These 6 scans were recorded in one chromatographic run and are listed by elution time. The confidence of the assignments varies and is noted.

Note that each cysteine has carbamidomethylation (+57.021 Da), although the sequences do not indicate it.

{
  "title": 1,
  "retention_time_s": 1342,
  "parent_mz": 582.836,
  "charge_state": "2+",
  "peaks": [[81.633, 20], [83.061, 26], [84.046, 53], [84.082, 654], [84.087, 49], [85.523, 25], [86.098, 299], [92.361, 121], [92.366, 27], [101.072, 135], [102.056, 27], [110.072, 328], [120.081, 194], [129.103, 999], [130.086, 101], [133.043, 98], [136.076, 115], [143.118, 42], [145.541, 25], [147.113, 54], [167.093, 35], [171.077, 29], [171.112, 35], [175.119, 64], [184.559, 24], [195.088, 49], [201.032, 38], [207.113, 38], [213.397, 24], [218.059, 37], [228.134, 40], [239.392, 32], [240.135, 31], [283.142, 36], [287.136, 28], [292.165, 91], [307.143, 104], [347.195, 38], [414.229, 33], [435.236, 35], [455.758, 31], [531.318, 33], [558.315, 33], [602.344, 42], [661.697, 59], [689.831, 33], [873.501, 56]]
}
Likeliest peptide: YKASIAALEAK
P(correct): 60%
Other candidates: nothing close
Observed mass: 1163.657 Da
Fragment matches:
immonium E-H2O 84.046
immonium K-NH3 84.082
immonium L/I 86.098
immonium E 102.056
y(1)-H2O 129.103
y(1)-NH3 130.086
immonium Y 136.076
y(1) 147.113
b(2) 292.165
y(3) 347.195
y(5) 531.318
y(6) 602.344
y(9) 873.501

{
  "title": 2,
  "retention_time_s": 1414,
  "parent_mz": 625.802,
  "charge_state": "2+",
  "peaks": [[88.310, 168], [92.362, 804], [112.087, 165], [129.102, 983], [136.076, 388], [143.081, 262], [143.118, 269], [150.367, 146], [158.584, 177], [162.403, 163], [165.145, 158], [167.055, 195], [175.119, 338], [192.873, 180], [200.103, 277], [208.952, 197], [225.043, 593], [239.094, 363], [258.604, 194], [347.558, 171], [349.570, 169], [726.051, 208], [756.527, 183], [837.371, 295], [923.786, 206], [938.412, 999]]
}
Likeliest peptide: AAGITCMNSVAR
P(correct): 85%
Other candidates: nothing close
Observed mass: 1249.589 Da
Fragment matches:
immonium R-NH3 112.087
b(2) 143.081
y(1) 175.119
b(3) 200.103
y(7) 837.371
y(8) 938.412

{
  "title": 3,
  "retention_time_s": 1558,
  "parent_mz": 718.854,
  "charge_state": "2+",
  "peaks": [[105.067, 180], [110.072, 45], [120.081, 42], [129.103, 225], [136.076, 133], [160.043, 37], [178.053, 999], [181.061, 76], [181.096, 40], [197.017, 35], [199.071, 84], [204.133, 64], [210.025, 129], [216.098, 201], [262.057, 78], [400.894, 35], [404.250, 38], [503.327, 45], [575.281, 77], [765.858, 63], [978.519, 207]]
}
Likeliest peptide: SQGGEPTYNVSIGK
P(correct): 45%
Other candidates: SQGGEPTYNVTVGK (prob. 45%)
Observed mass: 1435.693 Da
Fragment matches under the best match:
y(1)-H2O 129.103
immonium Y 136.076
b(2)-NH3 199.071
y(2) 204.133
b(2) 216.098
y(4) 404.250
y(5) 503.327
int PTYNV 575.281
y(9) 978.519

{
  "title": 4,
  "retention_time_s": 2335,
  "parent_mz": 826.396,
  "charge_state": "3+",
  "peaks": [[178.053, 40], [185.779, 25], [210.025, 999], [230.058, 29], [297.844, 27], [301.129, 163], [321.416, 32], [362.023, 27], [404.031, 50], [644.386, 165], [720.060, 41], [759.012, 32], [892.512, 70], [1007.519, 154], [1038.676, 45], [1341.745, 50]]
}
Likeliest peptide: YHPEGPEGPTYEIDFTPPFKR
P(correct): 60%
Other candidates: nothing close
Observed mass: 2476.166 Da
Fragment matches:
b(2) 301.129
y(5) 644.386
y(7) 892.512
y(8) 1007.519

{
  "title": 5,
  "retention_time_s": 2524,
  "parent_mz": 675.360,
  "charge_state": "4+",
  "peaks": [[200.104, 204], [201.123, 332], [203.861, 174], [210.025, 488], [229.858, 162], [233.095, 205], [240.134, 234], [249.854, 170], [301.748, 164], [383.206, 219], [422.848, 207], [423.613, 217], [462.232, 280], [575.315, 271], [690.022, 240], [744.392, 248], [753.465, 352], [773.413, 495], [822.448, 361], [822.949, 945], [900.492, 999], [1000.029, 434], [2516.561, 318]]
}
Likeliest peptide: LSVEEAAAQGVVGNEWKNKLLSAER
P(correct): 90%
Other candidates: nothing close
Observed mass: 2697.411 Da
Fragment matches:
b(2) 201.123
y(4) 462.232
y(5) 575.315
y(12)^2+ 744.392
y(14)^2+ 822.448
y(16)^2+ 900.492
y(18)^2+ 1000.029

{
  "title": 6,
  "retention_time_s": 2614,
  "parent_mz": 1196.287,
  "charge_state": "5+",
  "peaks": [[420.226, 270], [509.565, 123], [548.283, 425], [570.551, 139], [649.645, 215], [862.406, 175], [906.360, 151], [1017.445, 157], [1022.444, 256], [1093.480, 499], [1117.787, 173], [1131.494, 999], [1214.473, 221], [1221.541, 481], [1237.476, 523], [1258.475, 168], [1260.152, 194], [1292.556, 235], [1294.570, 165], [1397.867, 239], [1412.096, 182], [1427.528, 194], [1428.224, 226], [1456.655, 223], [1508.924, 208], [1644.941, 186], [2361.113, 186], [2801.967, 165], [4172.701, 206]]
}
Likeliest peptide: unidentified
Observed mass: 5976.399 Da

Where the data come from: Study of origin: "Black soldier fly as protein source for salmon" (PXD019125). Organism(s): Salmo salar. Experimental condition: material: skin mucus; time: 7 weeks of feeding. The digest was prepared with trypsin. Spectra were recorded on Q Exactive using HCD fragmentation.